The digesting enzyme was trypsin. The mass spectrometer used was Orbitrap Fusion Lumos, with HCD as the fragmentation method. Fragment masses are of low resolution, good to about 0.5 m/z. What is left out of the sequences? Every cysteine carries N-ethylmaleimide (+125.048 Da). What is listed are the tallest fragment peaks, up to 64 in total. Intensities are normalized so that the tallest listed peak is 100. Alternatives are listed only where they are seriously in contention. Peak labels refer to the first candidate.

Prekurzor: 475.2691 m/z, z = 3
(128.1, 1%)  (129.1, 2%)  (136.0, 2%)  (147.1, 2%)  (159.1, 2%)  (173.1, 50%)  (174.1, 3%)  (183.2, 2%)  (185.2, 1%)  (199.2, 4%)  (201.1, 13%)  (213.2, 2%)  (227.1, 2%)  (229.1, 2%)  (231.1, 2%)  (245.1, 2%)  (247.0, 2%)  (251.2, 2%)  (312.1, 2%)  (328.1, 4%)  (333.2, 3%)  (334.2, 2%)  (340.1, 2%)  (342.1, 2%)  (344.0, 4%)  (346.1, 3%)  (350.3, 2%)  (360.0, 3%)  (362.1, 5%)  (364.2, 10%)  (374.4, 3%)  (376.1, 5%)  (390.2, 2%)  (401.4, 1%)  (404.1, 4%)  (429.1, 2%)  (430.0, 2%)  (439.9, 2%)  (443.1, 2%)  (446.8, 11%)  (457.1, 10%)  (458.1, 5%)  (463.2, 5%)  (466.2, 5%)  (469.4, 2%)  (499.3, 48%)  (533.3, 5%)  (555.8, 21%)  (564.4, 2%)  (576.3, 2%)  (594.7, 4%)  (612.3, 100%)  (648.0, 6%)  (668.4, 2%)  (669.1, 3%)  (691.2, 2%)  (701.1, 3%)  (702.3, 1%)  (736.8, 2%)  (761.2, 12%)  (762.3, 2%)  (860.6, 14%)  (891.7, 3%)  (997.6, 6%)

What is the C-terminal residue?
Lysine [K].

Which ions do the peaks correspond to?
147.1 is y1 +K, 333.2 is y2 +W, 404.1 is y3 +A, 533.3 is y4 +E, 761.2 is y6 +ID, 860.6 is y7 +V, 997.6 is y8 +H, 499.3 is y8(2+), 555.8 is y9(2+) +L, 612.3 is y10(2+) +L, 669.1 is y11(2+) +I, 201.1 is b2 +SI, 891.7 is b8, 173.1 is a2, 469.4 is prec-H2O(3+), 159.1 is Imm-W, 762.3 is y6 iso1

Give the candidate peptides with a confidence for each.
SILLHVIDEAWK [0.99]

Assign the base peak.
At m/z 612.3 the ion is y10(2+), which denotes the last 10 residues (LLHVIDEAWK), charge 2+.